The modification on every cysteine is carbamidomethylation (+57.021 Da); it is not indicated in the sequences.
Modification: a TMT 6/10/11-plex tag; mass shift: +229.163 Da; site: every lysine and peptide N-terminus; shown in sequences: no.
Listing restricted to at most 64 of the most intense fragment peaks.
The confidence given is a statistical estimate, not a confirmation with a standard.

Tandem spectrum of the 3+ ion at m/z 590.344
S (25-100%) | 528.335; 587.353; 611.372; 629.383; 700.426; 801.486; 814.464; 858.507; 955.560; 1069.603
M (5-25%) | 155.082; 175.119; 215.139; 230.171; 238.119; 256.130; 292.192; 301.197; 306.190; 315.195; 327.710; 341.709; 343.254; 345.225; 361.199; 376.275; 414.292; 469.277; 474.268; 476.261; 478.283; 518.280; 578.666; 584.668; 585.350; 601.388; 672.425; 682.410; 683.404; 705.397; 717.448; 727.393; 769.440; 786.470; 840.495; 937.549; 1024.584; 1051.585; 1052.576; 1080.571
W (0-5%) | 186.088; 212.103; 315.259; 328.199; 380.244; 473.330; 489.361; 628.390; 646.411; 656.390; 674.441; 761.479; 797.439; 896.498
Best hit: IANTANPGTILEGIR - 0.99
Molecular formula: C74[13C]4H134N21[15N]O24 | Source protein: Transmembrane 9 superfamily member (CHLRE_12g494350v5, A0A2K3D1S0) | Position in protein: 70-84 | Protein's organism: Chlamydomonas reinhardtii | Residues the ladder does not order: T9-I10, G13-I14
Marked peaks: {"175.12": "y1", "345.23": "y3", "474.27": "y4", "587.35": "y5", "801.49": "y7", "858.51": "y8", "955.56": "y9", "478.28": "y9++", "476.26": "y14+++", "343.25": "b1", "414.29": "b2", "528.34": "b3", "629.38": "b4", "700.43": "b5", "814.46": "b6", "328.20": "y3-NH3", "840.50": "y8-H2O", "937.55": "y9-H2O", "469.28": "y9-H2O++", "611.37": "b4-H2O", "682.41": "b5-H2O", "797.44": "b6-NH3", "1051.59": "b9-H2O", "315.26": "a1", "601.39": "a4", "672.43": "a5", "786.47": "a6", "584.67": "precursor-NH3+++", "155.08": "internal PG", "186.09": "internal AN", "212.10": "internal NP", "215.14": "internal TI", "238.12": "internal PGT-H2O", "256.13": "internal PGT", "230.17": "whole tag"}

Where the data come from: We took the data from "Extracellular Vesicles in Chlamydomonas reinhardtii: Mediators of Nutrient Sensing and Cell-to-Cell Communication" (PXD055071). Biological source: Chlamydomonas reinhardtii. Recorded for this sample: material: extracellular vesicles from culture medium. Peptides were generated by digestion with trypsin. Instrument and fragmentation method: Orbitrap Fusion, HCD.